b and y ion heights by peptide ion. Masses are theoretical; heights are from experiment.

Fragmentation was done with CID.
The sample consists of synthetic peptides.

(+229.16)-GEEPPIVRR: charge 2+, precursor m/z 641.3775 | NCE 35
287.192|2 [b1]
369.243|4 [y6^2]
416.234|22 [b2]
545.277|100 [b3]
554.322|25 [b8^2]
737.478|75 [y6]
852.466|8 [b6]
866.521|10 [y7]
951.535|12 [b7]
1107.636|82 [b8]

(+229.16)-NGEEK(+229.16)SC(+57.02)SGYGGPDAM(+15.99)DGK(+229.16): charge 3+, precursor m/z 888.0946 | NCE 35
344.213|3 [b1]
376.276|3 [y1]
433.297|65 [y2]
489.742|3 [y7^2]
508.792|4 [b5^2]
518.253|3 [y8^2]
530.277|10 [b3]
548.324|9 [y3]
552.308|3 [b6^2]
632.324|9 [b7^2]
659.320|9 [b4]
675.840|5 [b8^2]
695.360|8 [y4]
700.322|1 [y12^2]
704.351|11 [b9^2]
766.397|33 [y5]
780.337|4 [y13^2]
785.882|25 [b10^2]
814.393|24 [b11^2]
823.853|9 [y14^2]
842.904|23 [b12^2]
881.424|3 [y6]
948.944|85 [b14^2]
978.476|9 [y7]
984.462|23 [b15^2]
1002.482|10 [y15^2]
1016.578|3 [b5]
1035.498|13 [y8]
1057.980|8 [b16^2]
1067.003|10 [y16^2]
1092.519|10 [y9]
1103.610|1 [b6]
1115.493|100 [b17^2]
1131.525|3 [y17^2]
1144.004|4 [b18^2]
1160.035|9 [y18^2]
1255.583|10 [y10]
1312.604|3 [y11]
1350.672|3 [b8]
1399.636|3 [y12]
1407.694|3 [b9]
1570.757|5 [b10]
1627.779|3 [b11]
1684.800|3 [b12]

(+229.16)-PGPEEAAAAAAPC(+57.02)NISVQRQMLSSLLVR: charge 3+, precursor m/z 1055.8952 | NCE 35
384.244|8 [b2]
387.271|3 [y3]
500.355|3 [y4]
523.805|5 [y9^2]
587.388|8 [y5]
601.856|11 [y10^2]
610.340|24 [b4]
674.420|21 [y6]
715.419|11 [y12^2]
739.382|37 [b5]
758.935|11 [y13^2]
787.504|18 [y7]
810.419|29 [b6]
815.477|29 [y14^2]
872.499|24 [y15^2]
881.457|39 [b7]
918.544|21 [y8]
952.494|39 [b8]
1001.040|45 [y17^2]
1023.531|100 [b9]
1036.559|47 [y18^2]
1060.541|3 [b19^2]
1072.077|16 [y19^2]
1094.568|45 [b10]
1107.596|37 [y20^2]
1124.571|18 [b20^2]
1143.115|16 [y21^2]
1165.605|66 [b11]
1178.633|47 [y22^2]
1190.091|13 [b21^2]
1202.704|5 [y10]
1214.152|68 [y23^2]
1246.633|16 [b22^2]
1262.658|5 [b12]
1278.673|50 [y24^2]
1290.149|11 [b23^2]
1330.762|8 [y11]
1333.665|16 [b24^2]
1343.194|8 [y25^2]
1390.207|18 [b25^2]
1391.721|55 [y26^2]
1420.231|18 [y27^2]
1422.688|8 [b13]
1429.831|8 [y12]
1446.749|37 [b26^2]
1496.283|42 [b27^2]
1516.863|3 [y13]
1536.731|5 [b14]
1649.815|5 [b15]
1736.848|11 [b16]

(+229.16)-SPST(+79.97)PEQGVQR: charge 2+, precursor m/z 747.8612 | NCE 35
317.202|8 [b1]
402.246|1 [y3]
414.255|1 [b2]
459.267|5 [y4]
501.287|2 [b3]
587.326|11 [y5]
589.764|2 [y10^2]
682.301|5 [b4]
716.369|21 [y6]
813.421|100 [y7]
908.396|5 [b6]
1036.455|3 [b7]
1081.467|3 [y9]
1178.520|7 [y10]
1192.545|1 [b9]
1320.603|2 [b10]

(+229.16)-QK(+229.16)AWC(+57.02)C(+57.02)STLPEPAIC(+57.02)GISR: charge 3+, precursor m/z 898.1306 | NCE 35
358.229|3 [b1]
393.766|2 [b3^2]
432.257|2 [y4]
437.234|3 [y8^2]
486.805|3 [b4^2]
550.282|3 [y10^2]
566.820|6 [b5^2]
592.287|4 [y5]
606.824|2 [y11^2]
646.836|7 [b6^2]
690.352|18 [b7^2]
705.371|4 [y6]
715.487|2 [b2]
740.876|68 [b8^2]
776.408|4 [y7]
786.524|3 [b3]
797.418|67 [b9^2]
845.944|2 [b10^2]
873.461|34 [y8]
910.465|9 [b11^2]
972.603|3 [b4]
994.510|4 [b13^2]
1002.504|5 [y9]
1051.052|3 [b14^2]
1099.556|100 [y10]
1132.634|2 [b5]
1159.578|1 [b16^2]
1168.082|2 [y18^2]
1212.641|8 [y11]
1259.636|2 [b18^2]
1313.688|3 [y12]
1379.696|1 [b7]
1400.720|2 [y13]
1480.744|2 [b8]
1560.751|1 [y14]
1593.828|6 [b9]

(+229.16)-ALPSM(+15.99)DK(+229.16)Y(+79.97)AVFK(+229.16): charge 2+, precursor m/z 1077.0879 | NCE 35
301.207|7 [b1]
376.276|43 [y1]
414.291|72 [b2]
511.344|3 [b3]
523.344|42 [y2]
598.376|11 [b4]
622.413|15 [y3]
647.372|11 [y6^2]
693.450|17 [y4]
704.886|2 [y7^2]
730.867|2 [b8^2]
745.412|5 [b5]
766.385|8 [b9^2]
778.403|6 [y8^2]
815.919|12 [b10^2]
821.919|35 [y9^2]
860.439|91 [b6]
870.446|100 [y10^2]
889.454|15 [b11^2]
926.988|35 [y11^2]
936.479|12 [y5]
1217.696|6 [b7]
1293.737|96 [y6]
1408.764|13 [y7]
1460.726|6 [b8]
1531.763|9 [b9]
1555.800|5 [y8]
1630.832|16 [b10]
1642.832|13 [y9]
1739.884|40 [y10]
1777.900|20 [b11]
1852.968|8 [y11]

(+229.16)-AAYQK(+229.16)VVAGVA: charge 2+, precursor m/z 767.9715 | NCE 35
301.207|4 [b1]
372.244|4 [b2]
500.821|4 [y8^2]
510.816|15 [b5^2]
535.308|4 [b3]
560.350|40 [b6^2]
582.353|2 [y9^2]
609.884|74 [b7^2]
617.871|2 [y10^2]
645.403|58 [b8^2]
663.366|6 [b4]
673.913|67 [b9^2]
723.448|100 [b10^2]
872.577|6 [y7]
1000.635|4 [y8]
1020.624|2 [b5]
1119.693|3 [b6]
1163.699|4 [y9]
1218.761|2 [b7]
1234.736|5 [y10]
1289.798|1 [b8]

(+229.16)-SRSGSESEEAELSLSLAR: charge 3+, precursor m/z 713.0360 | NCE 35
359.240|9 [y3]
417.219|9 [b6^2]
446.272|18 [y4]
473.303|27 [b2]
525.257|27 [b8^2]
559.356|18 [y5]
560.335|9 [b3]
589.778|64 [b9^2]
609.322|9 [y11^2]
617.357|18 [b4]
625.297|36 [b10^2]
646.388|45 [y6]
652.838|18 [y12^2]
689.818|100 [b11^2]
704.389|45 [b5]
746.360|27 [b12^2]
759.472|36 [y7]
760.876|18 [y14^2]
789.386|36 [y15^2]
832.902|18 [y16^2]
833.431|18 [b6]
846.418|18 [b14^2]
888.515|18 [y8]
889.934|27 [b15^2]
920.464|9 [b7]
946.476|9 [b16^2]
959.552|45 [y9]
981.995|55 [b17^2]
1049.506|9 [b8]
1088.595|9 [y10]

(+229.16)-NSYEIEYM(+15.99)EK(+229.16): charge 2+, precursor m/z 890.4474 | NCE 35
344.213|15 [b1]
376.276|57 [y1]
431.245|24 [b2]
505.318|22 [y2]
593.797|1 [y7^2]
594.308|27 [b3]
652.354|18 [y3]
723.351|100 [b4]
815.417|83 [y4]
836.435|59 [b5]
944.460|47 [y5]
965.478|89 [b6]
1057.544|47 [y6]
1128.541|32 [b7]
1186.586|24 [y7]
1275.576|11 [b8]
1349.650|25 [y8]
1404.619|40 [b9]
1436.682|14 [y9]

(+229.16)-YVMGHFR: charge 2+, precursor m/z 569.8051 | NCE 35
175.119|26 [y1]
322.187|10 [y2]
324.158|2 [y5^2]
373.692|3 [y6^2]
393.234|54 [b1]
409.215|100 [b5^2]
459.246|22 [y3]
482.749|35 [b6^2]
492.302|45 [b2]
516.268|29 [y4]
623.342|39 [b3]
647.308|45 [y5]
680.364|81 [b4]
746.377|89 [y6]
817.423|87 [b5]
964.491|59 [b6]

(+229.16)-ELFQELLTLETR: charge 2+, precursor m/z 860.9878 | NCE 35
276.167|34 [y2]
359.213|51 [b1]
405.209|7 [y3]
472.297|44 [b2]
518.293|8 [y4]
619.365|61 [b3]
681.885|1 [y11^2]
732.425|22 [y6]
747.424|41 [b4]
845.509|48 [y7]
876.466|72 [b5]
974.552|32 [y8]
989.551|59 [b6]
1102.635|100 [b7]
1203.682|22 [b8]
1249.679|55 [y10]
1316.766|6 [b9]
1362.763|50 [y11]
1445.809|34 [b10]
1546.857|8 [b11]